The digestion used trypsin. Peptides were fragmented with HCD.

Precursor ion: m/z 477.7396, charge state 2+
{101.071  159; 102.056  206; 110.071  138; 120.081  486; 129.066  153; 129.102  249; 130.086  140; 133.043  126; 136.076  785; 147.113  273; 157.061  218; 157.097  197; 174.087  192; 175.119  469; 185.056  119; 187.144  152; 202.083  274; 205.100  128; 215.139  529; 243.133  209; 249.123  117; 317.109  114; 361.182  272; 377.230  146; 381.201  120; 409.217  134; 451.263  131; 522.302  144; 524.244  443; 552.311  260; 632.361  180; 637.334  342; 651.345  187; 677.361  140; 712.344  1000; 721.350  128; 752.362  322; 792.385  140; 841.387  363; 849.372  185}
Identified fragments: 175.119 y(1)+ +R | 451.263 y(3)+ +IY | 552.311 y(4)+ +T | 712.344 y(5)+ +C[Carbamidomethyl] | 841.387 y(6)+ +E | 243.133 b(2)+ +LE | 215.139 a(2)+ | 102.056 imm. E | 133.043 imm. C(cam) | 136.076 imm. Y
Peptide candidates:
1. LEC[Carbamidomethyl]TIYR (98%)
Elemental formula: C41H67N11O13S; Monoisotopic mass: 953.4641 Da; Mass error: +0.6 ppm; Explained intensity: 40%; Bond coverage: 5 of 6